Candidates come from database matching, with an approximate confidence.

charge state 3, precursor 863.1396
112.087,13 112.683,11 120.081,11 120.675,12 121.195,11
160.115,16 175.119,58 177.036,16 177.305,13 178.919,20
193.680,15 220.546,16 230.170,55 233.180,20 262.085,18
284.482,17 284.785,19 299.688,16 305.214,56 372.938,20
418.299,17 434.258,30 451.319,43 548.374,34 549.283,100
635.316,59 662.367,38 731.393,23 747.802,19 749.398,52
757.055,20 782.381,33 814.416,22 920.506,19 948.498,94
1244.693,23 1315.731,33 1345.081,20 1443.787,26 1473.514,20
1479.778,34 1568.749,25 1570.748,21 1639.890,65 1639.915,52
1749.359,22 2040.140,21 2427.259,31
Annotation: 175.119 -> y1; 635.316 -> y5; 782.381 -> y6; 1315.731 -> y8; 1443.787 -> y9; 1639.915 -> y11; 434.258 -> b1; 549.283 -> b2; 662.367 -> b3; 749.398 -> b4; 948.498 -> b6; 731.393 -> b4-H2O; 920.506 -> a6; 112.087 -> imm. R-NH3; 120.081 -> imm. F; 305.214 -> whole tag
Rank 1: [TMTpro]-EDLSAQPVQTK[TMTpro]FPAYER (high)
PTMs: a TMTpro tag on the N-terminus and a TMTpro tag on K11
Calculated mass: 2586.3939 Da
Share of listed intensity explained: 49%
Backbone bonds with an ion: 10 of 16
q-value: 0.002
Source protein: Tight junction protein 1 (Tjp1, P39447)
Residues: 619-635
Observed mass: 2586.397 Da
Stretches of unproven order: A5-Q6, P7-V8, T10-K11, P13-E16

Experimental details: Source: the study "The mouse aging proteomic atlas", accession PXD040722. The biological source of the sample is Mus musculus. Recorded for this sample: strain: C57BL/6J; genotype: wild type; mixed in run: ages 6, 15, 24 and 30 months. The digestion used trypsin. What were the spectra measured on? Orbitrap Fusion Lumos.